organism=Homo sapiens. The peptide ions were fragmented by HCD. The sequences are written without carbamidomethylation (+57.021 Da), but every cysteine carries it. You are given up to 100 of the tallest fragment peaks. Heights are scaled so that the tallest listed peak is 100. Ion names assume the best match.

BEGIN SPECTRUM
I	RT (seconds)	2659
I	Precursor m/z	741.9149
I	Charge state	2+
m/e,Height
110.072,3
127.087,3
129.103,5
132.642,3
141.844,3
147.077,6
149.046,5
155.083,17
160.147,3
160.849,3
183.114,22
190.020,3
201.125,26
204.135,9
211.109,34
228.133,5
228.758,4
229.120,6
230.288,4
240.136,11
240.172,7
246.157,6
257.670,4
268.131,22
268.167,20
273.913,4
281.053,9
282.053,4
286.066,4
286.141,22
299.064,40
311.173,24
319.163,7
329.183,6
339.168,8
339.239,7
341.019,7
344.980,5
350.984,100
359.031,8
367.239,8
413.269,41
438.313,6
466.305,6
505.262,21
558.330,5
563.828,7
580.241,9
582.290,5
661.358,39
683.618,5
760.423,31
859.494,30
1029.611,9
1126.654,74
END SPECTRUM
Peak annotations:
y2 +GK	204.14
y3 +D	319.16
y5 +SV	505.26
y7 +GV	661.36
y8 +V	760.42
y9 +V	859.49
y12 +PGI	1126.65
y12++	563.83
b2 +EV	229.12
b3 +G	286.14
y1-H2O	129.10
b2-H2O	211.11
b3-H2O	268.13
b4-H2O	339.17
a2	201.13
internal-PG-CO	127.09
internal-PG	155.08
internal-PGI	268.17
internal-PGIV	367.24
internal-PGIVV	466.31
Peptide matches: {"EVGAPGIVVGVSVDGK": "high"}
Elemental formula: C65H111N17O22
Monoisotopic mass: 1481.8090 Da
Error: +4.2 ppm
Intensity explained: 50%
Bonds covered: 9 of 15
Protein: Serine beta-lactamase-like protein LACTB, mitochondrial (LACTB, P83111)
Taxon: Homo sapiens